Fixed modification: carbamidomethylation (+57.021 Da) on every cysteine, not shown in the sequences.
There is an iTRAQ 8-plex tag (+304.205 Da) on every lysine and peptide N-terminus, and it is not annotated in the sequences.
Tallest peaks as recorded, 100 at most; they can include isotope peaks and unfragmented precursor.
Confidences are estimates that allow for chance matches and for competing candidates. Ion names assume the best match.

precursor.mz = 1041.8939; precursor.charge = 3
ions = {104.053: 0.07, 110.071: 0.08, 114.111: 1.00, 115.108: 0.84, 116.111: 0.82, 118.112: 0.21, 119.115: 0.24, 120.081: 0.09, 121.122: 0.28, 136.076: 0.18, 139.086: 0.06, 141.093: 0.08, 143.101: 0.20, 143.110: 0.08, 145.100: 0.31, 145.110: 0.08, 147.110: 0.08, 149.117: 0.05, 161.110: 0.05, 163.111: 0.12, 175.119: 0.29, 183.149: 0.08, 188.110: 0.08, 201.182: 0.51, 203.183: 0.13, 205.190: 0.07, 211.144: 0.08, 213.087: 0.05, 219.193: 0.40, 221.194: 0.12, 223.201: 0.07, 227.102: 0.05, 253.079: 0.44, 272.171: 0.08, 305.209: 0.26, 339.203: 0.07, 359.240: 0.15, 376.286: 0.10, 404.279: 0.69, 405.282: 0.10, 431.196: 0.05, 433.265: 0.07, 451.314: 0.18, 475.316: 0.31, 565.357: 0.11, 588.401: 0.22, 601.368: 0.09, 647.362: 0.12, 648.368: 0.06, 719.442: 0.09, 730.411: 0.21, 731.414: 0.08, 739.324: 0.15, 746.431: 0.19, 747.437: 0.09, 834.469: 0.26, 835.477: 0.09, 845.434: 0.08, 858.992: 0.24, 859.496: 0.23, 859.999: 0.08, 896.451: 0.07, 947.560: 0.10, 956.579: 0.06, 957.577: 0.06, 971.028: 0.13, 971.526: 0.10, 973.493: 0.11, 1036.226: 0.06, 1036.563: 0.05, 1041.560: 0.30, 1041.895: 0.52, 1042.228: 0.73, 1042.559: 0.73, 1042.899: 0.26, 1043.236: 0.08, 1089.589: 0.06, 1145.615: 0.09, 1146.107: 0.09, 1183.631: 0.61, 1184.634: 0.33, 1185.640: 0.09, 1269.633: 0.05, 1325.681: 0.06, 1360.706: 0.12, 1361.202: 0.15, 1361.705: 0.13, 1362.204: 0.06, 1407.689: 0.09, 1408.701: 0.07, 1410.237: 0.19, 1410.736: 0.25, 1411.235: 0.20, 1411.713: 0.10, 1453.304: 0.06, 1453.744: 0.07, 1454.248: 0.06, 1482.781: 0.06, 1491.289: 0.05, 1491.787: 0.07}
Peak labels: 175.119: y1, 359.240: y3, 601.368: y5, 730.411: y6, 845.434: y7, 973.493: y8, 1183.631: y10, 858.992: y12^2, 1145.615: y17^2, 1360.706: y21^2, 404.279: b1, 475.316: b2, 588.401: b3, 719.442: b4, 834.469: b5, 947.560: b6, 1407.689: b10, 971.028: b12^2, 1410.237: b20-NH3^2, 376.286: a1, 1036.226: parent-NH3^3, 1041.895: parent^3, 183.149: PI-CO internal, 211.144: PI internal, 339.203: PIQ internal, 431.196: ALMD internal, 746.431: DTKP internal, 104.053: imm M, 114.111: tag reporter, 115.108: tag reporter, 116.111: tag reporter, 118.112: tag reporter, 119.115: tag reporter, 121.122: tag reporter, 405.282: b1 iso1, 731.414: y6 iso1, 747.437: DTKP internal iso1, 835.477: b5 iso1, 859.496: y12^2 iso1, 859.999: y12^2 iso2, 971.526: b12^2 iso1, 1036.563: parent-NH3^3 iso1, 1042.228: parent^3 iso1, 1042.559: parent^3 iso2, 1042.899: parent^3 iso3, 1184.634: y10 iso1, 1185.640: y10 iso2, 1361.202: y21^2 iso1, 1361.705: y21^2 iso2, 1362.204: y21^2 iso3, 1408.701: b10 iso1, 1410.736: b20-NH3^2 iso1, 1411.235: b20-NH3^2 iso2
Top candidate: VALMDISEEDTKPIQDELEAIR 0.99
Formula: C121[13C]14H227N33[15N]2O46S
Calculated monoisotopic mass: 3122.6631 Da
Precursor mass error: -1.0 ppm
Share of listed intensity explained: 69%
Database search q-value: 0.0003
From protein: Laminin subunit alpha (C7M84_002668, A0A423TQC0)
Position in protein: 1980-2001
Organism: Penaeus vannamei

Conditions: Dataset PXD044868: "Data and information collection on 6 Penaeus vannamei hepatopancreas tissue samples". This sample is of Penaeus vannamei origin. Sample details: material: hepatopancreas; treatment: white spot syndrome virus infection; time: 12 h post infection. The protein sample was treated with trypsin for digestion. MS instrument: Q Exactive HF.